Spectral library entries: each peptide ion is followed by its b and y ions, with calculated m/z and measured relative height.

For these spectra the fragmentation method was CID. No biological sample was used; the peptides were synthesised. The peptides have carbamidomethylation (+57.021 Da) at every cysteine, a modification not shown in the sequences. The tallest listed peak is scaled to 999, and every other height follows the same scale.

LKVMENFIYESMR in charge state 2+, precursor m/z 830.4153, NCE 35
(1485.712 : 40) b(12)
(1418.644 : 999) y(11)
(1354.671 : 30) b(11)
(1319.576 : 859) y(10)
(1267.639 : 160) b(10)
(1188.535 : 539) y(9)
(1138.597 : 130) b(9)
(1059.493 : 709) y(8)
(975.533 : 240) b(8)
(945.450 : 330) y(7)
(862.449 : 100) b(7)
(798.381 : 559) y(6)
(773.873 : 400) y(12)++
(743.359 : 20) b(12)++
(715.381 : 70) b(6)
(709.826 : 40) y(11)++
(685.297 : 589) y(5)
(601.338 : 150) b(5)
(522.234 : 190) y(4)
(488.270 : 30) b(8)++
(473.229 : 20) y(7)++
(472.295 : 80) b(4)
(393.191 : 180) y(3)
(341.255 : 130) b(3)
(306.159 : 20) y(2)
(242.186 : 60) b(2)

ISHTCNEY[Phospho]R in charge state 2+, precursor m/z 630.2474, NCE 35
(1085.376 : 10) b(8)
(922.312 : 360) y(6)
(842.346 : 190) b(7)
(821.265 : 160) y(5)
(713.304 : 50) b(6)
(661.234 : 50) y(4)
(599.261 : 150) b(5)
(573.705 : 330) y(8)++
(547.191 : 60) y(3)
(543.192 : 40) b(8)++
(530.189 : 999) y(7)++
(461.660 : 20) y(6)++
(439.230 : 70) b(4)
(421.677 : 50) b(7)++
(418.149 : 280) y(2)
(357.155 : 10) b(6)++
(338.182 : 70) b(3)
(331.121 : 40) y(4)++
(300.134 : 10) b(5)++

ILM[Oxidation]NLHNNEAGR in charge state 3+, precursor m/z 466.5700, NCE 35
(797.365 : 10) y(7)
(660.306 : 30) y(6)
(642.809 : 539) y(11)++
(586.267 : 999) y(10)++
(548.266 : 40) b(9)++
(546.263 : 20) y(5)
(512.750 : 110) y(9)++
(455.728 : 120) y(8)++
(432.220 : 20) y(4)
(426.723 : 20) b(7)++
(399.186 : 70) y(7)++
(374.211 : 20) b(3)
(369.702 : 20) b(6)++
(303.178 : 60) y(3)
(227.175 : 110) b(2)

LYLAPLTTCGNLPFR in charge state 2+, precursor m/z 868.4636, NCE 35
(1561.808 : 10) b(14)
(1459.773 : 30) y(13)
(1346.688 : 110) y(12)
(1317.687 : 170) b(12)
(1275.651 : 999) y(11)
(1204.603 : 30) b(11)
(1178.599 : 30) y(10)
(1090.560 : 10) b(10)
(1065.515 : 170) y(9)
(1033.539 : 30) b(9)
(964.467 : 150) y(8)
(863.419 : 40) y(7)
(811.922 : 30) y(14)++
(772.460 : 70) b(7)
(730.390 : 150) y(13)++
(703.389 : 80) y(6)
(673.848 : 300) y(12)++
(671.413 : 60) b(6)
(646.367 : 20) y(5)
(638.329 : 599) y(11)++
(589.803 : 30) y(10)++
(558.329 : 20) b(5)
(533.261 : 20) y(9)++
(532.324 : 70) y(4)
(461.276 : 150) b(4)
(419.240 : 260) y(3)
(390.239 : 170) b(3)
(277.155 : 100) b(2)

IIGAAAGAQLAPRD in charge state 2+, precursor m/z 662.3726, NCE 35
(1097.570 : 110) y(12)
(1034.599 : 10) b(12)
(969.511 : 110) y(10)
(937.547 : 959) b(11)
(898.474 : 140) y(9)
(866.509 : 340) b(10)
(827.437 : 260) y(8)
(770.416 : 60) y(7)
(753.425 : 80) b(9)
(699.378 : 90) y(6)
(625.367 : 70) b(8)
(605.831 : 20) y(13)++
(595.854 : 220) b(13)++
(571.320 : 120) y(5)
(554.330 : 40) b(7)
(549.289 : 50) y(12)++
(497.308 : 80) b(6)
(458.236 : 390) y(4)
(426.271 : 40) b(5)
(387.199 : 999) y(3)
(385.711 : 10) y(7)++
(355.234 : 20) b(4)
(290.146 : 10) y(2)
(284.197 : 20) b(3)
(227.175 : 20) b(2)

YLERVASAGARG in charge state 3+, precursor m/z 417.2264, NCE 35
(819.436 : 20) b(7)
(732.404 : 60) b(6)
(661.367 : 40) b(5)
(589.305 : 100) y(7)
(587.820 : 80) b(11)++
(562.298 : 30) b(4)
(543.804 : 290) y(11)++
(518.268 : 300) y(6)
(509.769 : 100) b(10)++
(487.262 : 999) y(10)++
(474.251 : 60) b(9)++
(445.740 : 110) b(8)++
(431.236 : 190) y(5)
(422.741 : 40) y(9)++
(410.222 : 30) b(7)++
(406.197 : 210) b(3)
(366.706 : 200) b(6)++
(360.199 : 390) y(4)
(344.690 : 30) y(8)++
(331.187 : 50) b(5)++
(303.178 : 40) y(3)
(295.156 : 20) y(7)++
(281.653 : 20) b(4)++
(277.155 : 190) b(2)
(259.638 : 70) y(6)++
(232.140 : 10) y(2)
(216.122 : 30) y(5)++

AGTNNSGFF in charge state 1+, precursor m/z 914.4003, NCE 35
(843.363 : 160) y(8)
(786.342 : 300) y(7)
(749.321 : 999) b(8)
(685.294 : 220) y(6)
(602.253 : 140) b(7)
(571.251 : 140) y(5)
(545.231 : 160) b(6)
(458.199 : 160) b(5)
(370.176 : 20) y(3)

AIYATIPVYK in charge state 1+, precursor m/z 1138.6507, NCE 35
(954.529 : 60) y(8)
(791.466 : 40) y(7)
(720.429 : 50) y(6)
(633.361 : 30) b(6)
(619.381 : 40) y(5)
(520.277 : 50) b(5)
(506.297 : 999) y(4)
(419.229 : 20) b(4)

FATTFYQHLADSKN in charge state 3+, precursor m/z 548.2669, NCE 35
(859.398 : 20) b(7)
(784.395 : 10) y(7)
(755.870 : 80) b(13)++
(748.362 : 140) y(13)++
(731.340 : 20) b(6)
(712.844 : 999) y(12)++
(691.822 : 30) b(12)++
(662.320 : 250) y(11)++
(648.306 : 100) b(11)++
(647.336 : 80) y(6)
(611.796 : 260) y(10)++
(590.793 : 30) b(10)++
(568.277 : 50) b(5)
(555.274 : 20) b(9)++
(538.262 : 80) y(9)++
(534.252 : 90) y(5)
(498.732 : 50) b(8)++
(456.730 : 40) y(8)++
(421.208 : 20) b(4)
(392.701 : 30) y(7)++
(348.188 : 130) y(3)
(320.160 : 40) b(3)
(219.113 : 120) b(2)

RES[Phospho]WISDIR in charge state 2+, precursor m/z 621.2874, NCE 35
(1067.456 : 40) b(8)
(956.424 : 60) y(7)
(954.372 : 699) b(7)
(839.345 : 30) b(6)
(789.425 : 110) y(6)
(752.313 : 100) b(5)
(639.229 : 10) b(4)
(603.346 : 390) y(5)
(543.237 : 30) y(8)++
(534.232 : 40) b(8)++
(490.262 : 110) y(4)
(478.716 : 20) y(7)++
(477.689 : 30) b(7)++
(453.149 : 20) b(3)
(420.176 : 10) b(6)++
(403.230 : 20) y(3)
(395.216 : 10) y(6)++
(288.203 : 999) y(2)
(286.151 : 60) b(2)
(245.635 : 20) y(4)++
(175.119 : 10) y(1)

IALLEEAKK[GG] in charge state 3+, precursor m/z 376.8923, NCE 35
(831.457 : 20) y(6)
(718.373 : 100) y(5)
(669.382 : 20) b(6)
(589.330 : 60) y(4)
(540.339 : 20) b(5)
(508.293 : 669) y(8)++
(472.774 : 999) y(7)++
(460.288 : 70) y(3)
(416.232 : 180) y(6)++
(411.297 : 30) b(4)
(389.251 : 50) y(2)
(298.213 : 50) b(3)
(295.169 : 10) y(4)++
(230.648 : 10) y(3)++
(195.129 : 10) y(2)++
(185.128 : 180) b(2)